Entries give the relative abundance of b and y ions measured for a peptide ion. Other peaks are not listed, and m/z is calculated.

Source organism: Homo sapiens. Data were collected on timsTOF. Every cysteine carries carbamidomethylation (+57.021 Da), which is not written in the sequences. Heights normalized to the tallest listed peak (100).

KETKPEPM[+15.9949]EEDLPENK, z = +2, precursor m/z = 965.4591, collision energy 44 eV
359.193 68 b3
487.251 21 y4
487.287 58 b4
584.340 41 b5
600.335 100 y5
713.383 52 b6
715.362 41 y6
844.405 63 y7
1086.514 31 b9
1330.583 29 b11
1443.667 46 b12

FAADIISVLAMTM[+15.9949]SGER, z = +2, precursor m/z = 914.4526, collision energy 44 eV
361.183 71 y3
405.177 55 b4
448.215 39 y4
518.261 29 b5
595.250 40 y5
631.345 48 b6
696.298 19 y6
718.377 44 b7
817.445 52 b8
827.339 58 y7
898.376 100 y8
930.529 79 b9
1011.460 55 y9
1110.528 50 y10
1197.560 57 y11
1310.644 65 y12

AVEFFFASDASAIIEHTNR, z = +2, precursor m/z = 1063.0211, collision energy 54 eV
300.155 94 b3
390.210 92 y3
447.224 61 b4
527.268 73 y4
594.292 73 b5
656.311 75 y5
741.361 34 b6
769.395 72 y6
812.398 73 b7
882.479 34 y7
953.516 42 y8
1014.457 40 b9
1040.548 82 y9
1111.585 34 y10
1172.526 100 b11
1313.644 64 y12
1384.682 21 y13
1531.750 11 y14

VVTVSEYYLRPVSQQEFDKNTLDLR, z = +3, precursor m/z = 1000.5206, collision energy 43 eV
288.203 71 y2
300.192 57 b3
399.260 55 b4
430.253 65 y7^2
617.362 25 y5
731.405 50 y6
778.398 43 b7
859.500 76 y7
941.461 58 b8
973.508 54 y16^2
1054.546 23 b9
1111.582 50 y18^2
1193.114 34 y19^2
1250.638 53 y10
1301.151 69 y21^2
1350.685 70 y22^2
1356.679 98 b23^2
1401.209 100 y23^2
1413.221 40 b24^2

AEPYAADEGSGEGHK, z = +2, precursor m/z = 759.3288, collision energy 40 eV
284.172 100 y2
341.193 94 y3
461.203 72 b4
470.236 49 y4
527.257 53 y5
532.240 38 b5
603.277 43 b6
671.311 71 y7
800.353 39 y8
915.380 59 y9
986.417 59 y10
1057.454 67 y11
1220.518 95 y12
1234.486 40 b13
1317.571 61 y13

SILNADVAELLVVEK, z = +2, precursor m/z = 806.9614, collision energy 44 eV
276.155 54 y2
314.207 45 b3
375.224 55 y3
428.250 92 b4
474.292 59 y4
499.287 11 b5
587.376 100 y5
614.314 70 b6
700.460 35 y6
829.503 57 y7
900.540 7 y8
913.463 37 b9
999.608 32 y9
1114.635 53 y10
1299.715 37 y12

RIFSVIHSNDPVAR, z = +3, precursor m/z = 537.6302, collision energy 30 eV
417.261 27 b3
442.277 30 y4
448.223 100 y8^2
470.772 33 b8^2
504.293 41 b4
557.304 49 y5
585.307 42 b10^2
603.361 44 b5
633.833 60 b11^2
683.367 51 b12^2
716.445 33 b6
758.379 39 y7
895.438 31 y8

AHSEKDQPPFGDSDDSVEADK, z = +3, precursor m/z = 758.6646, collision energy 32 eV
447.209 54 b8^2
597.781 80 b11^2
655.294 78 b12^2
739.818 100 y14^2
796.358 67 b7
893.411 67 b8
971.409 62 b18^2
1080.433 24 y10
1137.454 65 y11

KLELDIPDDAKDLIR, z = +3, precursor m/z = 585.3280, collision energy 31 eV
242.186 42 b2
300.174 5 b5^2
371.229 46 b3
401.287 28 y3
415.740 16 y7^2
473.254 43 y8^2
484.313 26 b4
516.314 42 y4
521.780 100 y9^2
599.340 63 b5
635.836 39 y11^2
644.409 15 y5
692.378 26 y12^2
712.424 18 b6
715.446 10 y6
756.899 12 y13^2
813.441 70 y14^2
830.473 10 y7
924.504 32 b8
945.500 49 y8
1042.553 31 y9
1155.637 23 y10